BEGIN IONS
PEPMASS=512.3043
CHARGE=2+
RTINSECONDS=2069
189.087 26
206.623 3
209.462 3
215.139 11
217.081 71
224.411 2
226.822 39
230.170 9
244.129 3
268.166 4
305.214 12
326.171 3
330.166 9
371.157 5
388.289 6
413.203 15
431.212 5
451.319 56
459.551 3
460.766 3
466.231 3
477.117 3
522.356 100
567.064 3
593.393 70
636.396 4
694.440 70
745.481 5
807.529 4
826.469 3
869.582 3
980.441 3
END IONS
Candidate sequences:
* SEITAAK[TMTpro], almost certain
Calculated monoisotopic mass: 1022.5933 Da | Precursor mass error: +0.8 ppm | Matched intensity: 81% | Bond coverage: 5 of 6 | Order not shown by the fragments: S1-E2
Peak assignments: 451.319 y1, 522.356 y2, 593.393 y3, 694.440 y4, 807.529 y5, 217.081 b2, 330.166 b3, 431.212 b4, 413.203 b4-H2O, 189.087 a2, 215.139 internal-IT, 244.129 internal-TAA, 305.214 cleaved tag

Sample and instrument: Enzymatic digestion was performed using trypsin. Instrument | Orbitrap Fusion Lumos.